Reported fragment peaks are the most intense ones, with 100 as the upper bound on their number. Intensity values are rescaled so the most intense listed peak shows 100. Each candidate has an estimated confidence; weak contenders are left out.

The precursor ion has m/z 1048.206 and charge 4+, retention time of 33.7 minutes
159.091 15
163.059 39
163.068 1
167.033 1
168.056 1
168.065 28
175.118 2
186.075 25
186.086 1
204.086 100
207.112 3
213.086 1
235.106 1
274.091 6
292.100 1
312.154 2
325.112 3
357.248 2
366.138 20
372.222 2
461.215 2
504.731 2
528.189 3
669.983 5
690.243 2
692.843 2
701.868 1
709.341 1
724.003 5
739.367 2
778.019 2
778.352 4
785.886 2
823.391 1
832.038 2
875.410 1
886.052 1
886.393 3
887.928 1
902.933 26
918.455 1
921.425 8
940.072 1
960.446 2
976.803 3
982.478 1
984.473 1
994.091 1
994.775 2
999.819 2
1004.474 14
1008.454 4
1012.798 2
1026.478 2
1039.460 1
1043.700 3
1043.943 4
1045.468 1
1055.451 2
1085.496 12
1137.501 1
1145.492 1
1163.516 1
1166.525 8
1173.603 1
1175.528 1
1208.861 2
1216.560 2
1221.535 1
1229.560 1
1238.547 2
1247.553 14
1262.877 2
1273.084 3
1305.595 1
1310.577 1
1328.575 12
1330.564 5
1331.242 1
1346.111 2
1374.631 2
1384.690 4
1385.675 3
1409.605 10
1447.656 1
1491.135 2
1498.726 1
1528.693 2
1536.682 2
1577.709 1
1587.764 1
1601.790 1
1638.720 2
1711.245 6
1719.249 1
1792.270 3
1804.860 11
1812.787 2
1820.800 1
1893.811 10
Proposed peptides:
1. DTDTLVHEAGSQYGTWTEQC(+57.02)QSGESLATESPDSSATSTR (0.60)
2. none of these (0.40)
Precursor neutral mass: 4188.795 Da
Peaks accounted for: 159.091 W immonium, 175.118 y1, 461.215 y9^2+, 504.731 y10^2+, 709.341 y7, 921.425 y9, 1008.454 y10, 1039.460 b10, 1043.700 p-18^4+, 1043.943 p-17^4+, 1137.501 y11, 1238.547 y12, 1638.720 y16, 1893.811 y19-17

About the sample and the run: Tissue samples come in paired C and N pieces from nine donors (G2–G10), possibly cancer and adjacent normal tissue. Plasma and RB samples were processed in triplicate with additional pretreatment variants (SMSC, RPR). The digest was prepared with trypsin. Fragmented using HCD.